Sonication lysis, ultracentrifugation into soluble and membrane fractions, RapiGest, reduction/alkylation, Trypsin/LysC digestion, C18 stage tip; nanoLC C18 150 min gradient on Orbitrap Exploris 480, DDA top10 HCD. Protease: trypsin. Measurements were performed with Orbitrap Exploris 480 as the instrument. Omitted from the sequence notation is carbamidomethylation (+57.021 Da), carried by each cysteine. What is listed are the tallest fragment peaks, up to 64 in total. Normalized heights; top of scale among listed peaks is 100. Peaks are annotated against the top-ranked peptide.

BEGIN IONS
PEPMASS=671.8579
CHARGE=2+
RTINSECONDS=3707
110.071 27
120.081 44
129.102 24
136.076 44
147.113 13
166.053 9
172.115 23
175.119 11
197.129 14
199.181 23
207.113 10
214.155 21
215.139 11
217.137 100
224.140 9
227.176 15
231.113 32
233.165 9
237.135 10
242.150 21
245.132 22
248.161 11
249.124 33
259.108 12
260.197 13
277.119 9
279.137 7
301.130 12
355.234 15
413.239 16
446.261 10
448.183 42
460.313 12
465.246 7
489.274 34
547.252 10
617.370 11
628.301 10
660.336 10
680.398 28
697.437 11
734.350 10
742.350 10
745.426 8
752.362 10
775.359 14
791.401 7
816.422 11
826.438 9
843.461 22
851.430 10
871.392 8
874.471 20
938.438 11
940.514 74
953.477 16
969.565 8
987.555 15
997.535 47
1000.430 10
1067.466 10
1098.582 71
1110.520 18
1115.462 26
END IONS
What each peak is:
147.113	y1
248.161	y2
460.313	y4
680.398	y6
843.461	y7
940.514	y8
997.535	y9
1098.582	y10
245.132	b2
129.102	y1-18
826.438	y7-17
217.137	a2
136.076	Y immonium
ID: MITGPYGYLVTK (confidence 99%)
Modifications: none
Molecular formula: C63H99N13O17S
Monoisotopic mass: 1341.7003 Da
Error: +0.7 ppm
Share of listed intensity explained: 38%
Bonds covered: 8 of 11
Measured neutral mass: 1341.701 Da